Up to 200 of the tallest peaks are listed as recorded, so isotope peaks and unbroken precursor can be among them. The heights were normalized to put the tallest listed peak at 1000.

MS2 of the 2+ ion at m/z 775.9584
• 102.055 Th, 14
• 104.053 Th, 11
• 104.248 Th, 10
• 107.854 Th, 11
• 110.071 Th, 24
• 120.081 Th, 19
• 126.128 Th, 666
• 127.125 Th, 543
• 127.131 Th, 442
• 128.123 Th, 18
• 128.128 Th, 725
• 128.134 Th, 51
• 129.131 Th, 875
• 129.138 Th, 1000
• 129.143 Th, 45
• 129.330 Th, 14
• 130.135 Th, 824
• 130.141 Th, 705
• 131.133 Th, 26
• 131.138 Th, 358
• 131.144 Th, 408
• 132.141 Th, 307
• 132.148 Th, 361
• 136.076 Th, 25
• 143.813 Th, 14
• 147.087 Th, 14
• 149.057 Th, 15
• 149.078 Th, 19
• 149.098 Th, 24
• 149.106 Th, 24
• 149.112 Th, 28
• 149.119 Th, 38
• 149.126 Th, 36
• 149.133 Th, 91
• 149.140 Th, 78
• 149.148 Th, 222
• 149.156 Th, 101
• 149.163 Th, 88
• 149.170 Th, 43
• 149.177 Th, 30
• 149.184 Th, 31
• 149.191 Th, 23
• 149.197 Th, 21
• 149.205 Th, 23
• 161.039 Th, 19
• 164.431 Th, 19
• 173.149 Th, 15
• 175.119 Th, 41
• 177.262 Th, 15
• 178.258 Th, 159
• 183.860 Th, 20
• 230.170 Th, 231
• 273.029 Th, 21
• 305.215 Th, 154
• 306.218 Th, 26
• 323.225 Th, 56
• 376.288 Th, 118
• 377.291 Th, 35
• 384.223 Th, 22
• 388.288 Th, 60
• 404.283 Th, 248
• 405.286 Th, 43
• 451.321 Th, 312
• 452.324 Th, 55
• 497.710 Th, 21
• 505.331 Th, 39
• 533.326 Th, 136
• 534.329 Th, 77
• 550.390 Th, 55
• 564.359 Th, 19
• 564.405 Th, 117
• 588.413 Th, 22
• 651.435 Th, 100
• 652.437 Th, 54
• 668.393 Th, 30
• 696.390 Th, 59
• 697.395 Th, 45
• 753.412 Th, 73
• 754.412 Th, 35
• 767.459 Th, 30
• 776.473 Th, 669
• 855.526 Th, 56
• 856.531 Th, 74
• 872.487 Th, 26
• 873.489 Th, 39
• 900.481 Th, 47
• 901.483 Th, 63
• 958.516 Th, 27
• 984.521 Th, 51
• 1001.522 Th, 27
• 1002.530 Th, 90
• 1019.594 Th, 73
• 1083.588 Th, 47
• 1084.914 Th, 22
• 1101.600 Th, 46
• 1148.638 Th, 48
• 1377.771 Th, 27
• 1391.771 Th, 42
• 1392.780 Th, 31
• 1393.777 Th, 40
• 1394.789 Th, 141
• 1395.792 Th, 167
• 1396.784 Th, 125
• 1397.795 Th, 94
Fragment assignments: {"451.32": "y1 +K[TMTpro]", "550.39": "y2 +V", "651.44": "y3 +T", "855.53": "y5 +GF", "404.28": "b1 +[TMTpro]-V", "533.33": "b2 +E", "696.39": "b3 +Y", "753.41": "b4 +G", "900.48": "b5 +F", "1001.52": "b6 +T", "376.29": "a1", "505.33": "a2", "668.39": "a3", "872.49": "a5", "102.06": "Imm-E", "120.08": "Imm-F", "136.08": "Imm-Y", "305.22": "intact tag", "126.13": "reporter ion", "127.13": "reporter ion", "127.13": "reporter ion", "128.12": "reporter ion", "128.13": "reporter ion", "128.13": "reporter ion", "129.13": "reporter ion", "129.14": "reporter ion", "129.14": "reporter ion", "130.14": "reporter ion", "130.14": "reporter ion", "131.13": "reporter ion", "131.14": "reporter ion", "131.14": "reporter ion", "132.14": "reporter ion", "132.15": "reporter ion", "306.22": "intact tag isotope", "377.29": "a1 isotope", "405.29": "b1 isotope", "452.32": "y1 isotope", "534.33": "b2 isotope", "652.44": "y3 isotope", "697.40": "b3 isotope", "754.41": "b4 isotope"}
Call: [TMTpro]-VEYGFTVK[TMTpro] - near certain, 99%
Elemental formula: C61[13C]14H117N11[15N]4O19
Theoretical neutral mass: 1549.9001 Da
Matched intensity: 71%
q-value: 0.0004
Measured neutral mass: 1549.902 Da

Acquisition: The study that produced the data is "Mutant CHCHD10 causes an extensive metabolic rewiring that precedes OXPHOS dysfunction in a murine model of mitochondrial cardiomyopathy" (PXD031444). The specimen is from Mus musculus. Conditions of this sample: material: heart. Proteolysis: trypsin. Spectra from Orbitrap Fusion Lumos, fragmentation method HCD.